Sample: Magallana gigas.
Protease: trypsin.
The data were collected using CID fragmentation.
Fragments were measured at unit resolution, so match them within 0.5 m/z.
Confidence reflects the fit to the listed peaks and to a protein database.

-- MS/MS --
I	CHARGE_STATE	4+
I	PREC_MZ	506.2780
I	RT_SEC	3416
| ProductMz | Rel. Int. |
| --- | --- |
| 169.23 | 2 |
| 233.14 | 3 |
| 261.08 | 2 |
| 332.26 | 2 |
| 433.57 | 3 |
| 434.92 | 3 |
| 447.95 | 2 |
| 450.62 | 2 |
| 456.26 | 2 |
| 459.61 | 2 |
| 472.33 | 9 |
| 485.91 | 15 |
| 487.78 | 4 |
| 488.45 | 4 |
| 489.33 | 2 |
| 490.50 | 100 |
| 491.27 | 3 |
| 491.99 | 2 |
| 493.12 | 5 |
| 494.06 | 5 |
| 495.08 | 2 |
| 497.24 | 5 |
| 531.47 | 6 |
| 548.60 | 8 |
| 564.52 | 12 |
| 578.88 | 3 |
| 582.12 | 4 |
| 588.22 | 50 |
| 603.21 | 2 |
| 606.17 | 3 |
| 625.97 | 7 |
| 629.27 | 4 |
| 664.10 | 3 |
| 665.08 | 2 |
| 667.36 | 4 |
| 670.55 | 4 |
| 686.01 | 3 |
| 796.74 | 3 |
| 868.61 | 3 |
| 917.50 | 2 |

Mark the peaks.
  233.14 a2
  261.08 b2
  332.26 b3
  434.92 y8^2+
  548.60 y10^2+
  564.52 y15^3+
  588.22 y16^3+
  606.17 y11^2+
  670.55 y12^2+
  868.61 y8

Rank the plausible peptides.
1) M(+15.99)LAVDHEDVKPDILILGK (confidence 0.99)

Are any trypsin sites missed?
No missed sites.